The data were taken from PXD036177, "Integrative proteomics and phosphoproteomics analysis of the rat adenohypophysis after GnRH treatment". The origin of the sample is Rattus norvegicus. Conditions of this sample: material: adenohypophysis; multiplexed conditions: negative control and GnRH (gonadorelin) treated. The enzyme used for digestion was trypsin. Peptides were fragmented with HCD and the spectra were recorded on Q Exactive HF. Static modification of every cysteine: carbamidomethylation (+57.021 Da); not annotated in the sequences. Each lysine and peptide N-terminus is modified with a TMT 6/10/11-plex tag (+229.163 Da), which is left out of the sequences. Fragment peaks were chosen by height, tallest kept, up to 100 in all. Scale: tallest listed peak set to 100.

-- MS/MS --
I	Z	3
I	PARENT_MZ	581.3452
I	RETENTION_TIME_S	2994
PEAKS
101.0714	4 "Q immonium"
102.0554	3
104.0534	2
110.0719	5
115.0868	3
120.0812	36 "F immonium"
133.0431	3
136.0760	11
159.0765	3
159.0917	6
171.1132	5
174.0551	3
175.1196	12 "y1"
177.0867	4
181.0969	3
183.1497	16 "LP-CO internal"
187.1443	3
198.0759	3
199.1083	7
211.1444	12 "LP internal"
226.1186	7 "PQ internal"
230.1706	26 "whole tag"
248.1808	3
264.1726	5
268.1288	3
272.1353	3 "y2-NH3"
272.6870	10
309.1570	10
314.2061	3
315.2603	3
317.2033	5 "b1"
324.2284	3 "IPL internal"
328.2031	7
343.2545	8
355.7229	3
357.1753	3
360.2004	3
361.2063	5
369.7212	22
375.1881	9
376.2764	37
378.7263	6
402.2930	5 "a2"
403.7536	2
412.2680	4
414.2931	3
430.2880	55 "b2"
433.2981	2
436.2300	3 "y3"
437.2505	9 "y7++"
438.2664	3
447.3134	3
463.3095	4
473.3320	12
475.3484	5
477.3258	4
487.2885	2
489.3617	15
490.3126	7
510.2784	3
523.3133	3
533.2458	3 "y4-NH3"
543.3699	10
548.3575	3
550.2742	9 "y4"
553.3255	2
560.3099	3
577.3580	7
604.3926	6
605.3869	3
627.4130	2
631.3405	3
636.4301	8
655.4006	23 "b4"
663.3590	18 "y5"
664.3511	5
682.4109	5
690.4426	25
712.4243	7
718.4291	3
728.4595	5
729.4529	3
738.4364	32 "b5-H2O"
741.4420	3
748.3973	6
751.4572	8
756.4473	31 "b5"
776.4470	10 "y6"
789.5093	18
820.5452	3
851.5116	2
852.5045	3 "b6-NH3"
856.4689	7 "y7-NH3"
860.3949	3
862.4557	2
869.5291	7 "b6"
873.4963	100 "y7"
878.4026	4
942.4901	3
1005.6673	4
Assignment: SLPQTIPLLNFNR (confidence 99%)
Modified residues: only the fixed ones
Precursor error: +2.8 ppm
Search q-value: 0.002
From protein: Serine protease inhibitor A3K (Serpina3k, P05545)
Location: 380-392
Organism: Rattus norvegicus